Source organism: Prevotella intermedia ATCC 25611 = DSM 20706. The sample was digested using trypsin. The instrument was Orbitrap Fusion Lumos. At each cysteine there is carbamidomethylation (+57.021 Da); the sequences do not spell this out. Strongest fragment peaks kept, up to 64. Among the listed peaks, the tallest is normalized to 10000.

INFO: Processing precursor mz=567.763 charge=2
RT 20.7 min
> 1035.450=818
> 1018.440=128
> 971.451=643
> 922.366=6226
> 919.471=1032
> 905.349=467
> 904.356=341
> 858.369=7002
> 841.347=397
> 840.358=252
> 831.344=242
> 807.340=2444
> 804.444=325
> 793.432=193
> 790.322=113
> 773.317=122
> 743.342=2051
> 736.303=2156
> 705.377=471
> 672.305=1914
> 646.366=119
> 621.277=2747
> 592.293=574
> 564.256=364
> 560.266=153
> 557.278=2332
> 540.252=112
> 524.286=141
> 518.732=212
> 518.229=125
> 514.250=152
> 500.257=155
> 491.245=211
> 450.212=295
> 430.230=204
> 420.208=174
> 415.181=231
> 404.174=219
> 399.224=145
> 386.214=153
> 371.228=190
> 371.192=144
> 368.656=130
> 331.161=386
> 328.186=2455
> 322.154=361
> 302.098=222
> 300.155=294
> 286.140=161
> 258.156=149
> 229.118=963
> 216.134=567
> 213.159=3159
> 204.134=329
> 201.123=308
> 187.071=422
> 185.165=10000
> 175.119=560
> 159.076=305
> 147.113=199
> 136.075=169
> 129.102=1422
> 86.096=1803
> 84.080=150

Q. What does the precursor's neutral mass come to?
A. Neutral mass = 2 × (m/z − 1.00728) = 1133.511 Da.

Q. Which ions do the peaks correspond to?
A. 175.119: y1 +R; 322.154: y2 +M[Oxidation]; 450.212: y3 +Q; 564.256: y4 +N; 621.277: y5 +G; 736.303: y6 +D; 368.656: y6(2+); 807.340: y7 +A; 404.174: y7(2+); 922.366: y8 +D; 1035.450: y9 +L; 518.229: y9(2+); 213.159: b2 +VL; 328.186: b3 +D; 399.224: b4 +A; 514.250: b5 +D; 258.156: y2-64; 386.214: y3-64; 500.257: y4-64; 557.278: y5-64; 672.305: y6-64; 743.342: y7-64; 858.369: y8-64; 904.356: y8-18; 905.349: y8-17; 971.451: y9-64; 185.165: a2; 371.228: a4; 159.076: int(DA-28); 187.071: int(DA); 201.123: int(LD-28); 229.118: int(LD); 300.155: int(LDA); 302.098: int(DAD); 415.181: int(LDAD); 86.096: immonium L/I

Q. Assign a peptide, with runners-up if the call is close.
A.
1. VLDADGNQM[Oxidation]R | secure, 99%
Looks chimeric with: SKDVITATDGK, charge 2, m/z 567.80; its peaks: 147.113: y1; 204.134: y2; 216.134: b2; 331.161: b3; 420.208: y4; 430.230: b4; 491.245: y5; 592.293: y6; 705.377: y7; 804.444: y8; 919.471: y9